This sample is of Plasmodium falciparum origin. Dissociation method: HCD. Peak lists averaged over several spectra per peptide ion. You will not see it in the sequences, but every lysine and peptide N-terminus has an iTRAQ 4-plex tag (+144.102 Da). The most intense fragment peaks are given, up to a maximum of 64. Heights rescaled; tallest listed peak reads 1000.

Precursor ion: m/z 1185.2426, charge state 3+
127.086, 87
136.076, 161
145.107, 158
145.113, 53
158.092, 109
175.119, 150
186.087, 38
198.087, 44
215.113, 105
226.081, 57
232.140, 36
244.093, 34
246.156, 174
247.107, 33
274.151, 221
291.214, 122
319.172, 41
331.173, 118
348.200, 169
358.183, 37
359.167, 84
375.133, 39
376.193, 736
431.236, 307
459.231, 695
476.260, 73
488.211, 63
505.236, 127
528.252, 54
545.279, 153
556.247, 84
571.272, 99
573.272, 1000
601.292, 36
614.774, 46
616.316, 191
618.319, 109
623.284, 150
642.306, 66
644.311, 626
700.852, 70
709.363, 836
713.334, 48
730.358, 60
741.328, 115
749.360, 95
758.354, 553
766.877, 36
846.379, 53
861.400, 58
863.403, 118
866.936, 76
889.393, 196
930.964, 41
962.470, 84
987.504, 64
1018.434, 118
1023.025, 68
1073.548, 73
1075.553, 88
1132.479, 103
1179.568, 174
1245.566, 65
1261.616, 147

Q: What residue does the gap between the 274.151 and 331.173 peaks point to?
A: The observed gap, 57.022, agrees with the residue mass of glycine (G), 57.021.

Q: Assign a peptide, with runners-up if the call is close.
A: EGQNANMENLYTALQSIDRGEIVNMLEGSGR
ID confidence: 0.99

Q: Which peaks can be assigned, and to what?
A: 136.076 [Y immonium], 145.107 [whole tag], 158.092 [y1-NH3+], 175.119 [y1+], 186.087 [int GQ], 215.113 [y2-NH3+], 226.081 [int EN-H2O], 232.140 [y2+], 244.093 [int EN], 246.156 [a1+], 274.151 [b1+], 319.172 [y3+], 331.173 [b2+], 358.183 [y4-H2O+], 359.167 [y4-NH3+], 375.133 [int NME], 376.193 [y4+], 431.236 [a3+], 459.231 [b3+], 488.211 [y5-NH3+], 505.236 [y5+], 545.279 [a4+], 556.247 [b4-NH3+], 573.272 [b4+], 601.292 [y6-NH3+], 616.316 [a5+], 618.319 [y6+], 644.311 [b5+], 700.852 [y13-NH3++], 709.363 [y13++], 730.358 [a6+], 741.328 [b6-NH3+], 749.360 [y7+], 758.354 [b6+], 766.877 [y14++], 846.379 [y8-NH3+], 861.400 [a7+], 863.403 [y8+], 866.936 [y16++], 889.393 [b7+], 930.964 [y17++], 962.470 [y9+], 987.504 [y18++], 1018.434 [b8+], 1023.025 [y19++], 1073.548 [y20++], 1075.553 [y10+], 1132.479 [b9+], 1179.568 [parent-NH3+++], 1245.566 [b10+], 1261.616 [y12+]

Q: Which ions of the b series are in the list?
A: b1, b2, b3, b4, b5, b6, b7, b8, b9 and b10.